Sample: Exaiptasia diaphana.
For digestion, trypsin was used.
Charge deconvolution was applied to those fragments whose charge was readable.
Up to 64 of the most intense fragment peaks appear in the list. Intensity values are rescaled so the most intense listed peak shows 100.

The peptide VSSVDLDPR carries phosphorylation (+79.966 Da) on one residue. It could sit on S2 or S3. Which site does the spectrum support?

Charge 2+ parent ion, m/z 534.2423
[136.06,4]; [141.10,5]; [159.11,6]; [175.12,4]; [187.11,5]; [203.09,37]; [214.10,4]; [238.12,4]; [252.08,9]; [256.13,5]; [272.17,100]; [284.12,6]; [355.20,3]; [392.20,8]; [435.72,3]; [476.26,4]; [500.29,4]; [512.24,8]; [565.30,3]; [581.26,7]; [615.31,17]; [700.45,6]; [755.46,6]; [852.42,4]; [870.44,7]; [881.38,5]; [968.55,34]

The signal assigned to b2 at 187.11 and y7 at 881.38 is compatible with S3 and not with S2. Modified at S3: VSS[+79.9663]VDLDPR.

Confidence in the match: 99%
Ions assigned: 159.11 = a2, 175.12 = y1, 187.11 = b2, 256.13 = b3-H3PO4, 272.17 = y2, 355.20 = b4-H3PO4, 392.20 = y7-H3PO4²⁺, 435.72 = y8-H3PO4²⁺, 500.29 = y4, 615.31 = y5, 870.44 = y8-H3PO4, 881.38 = y7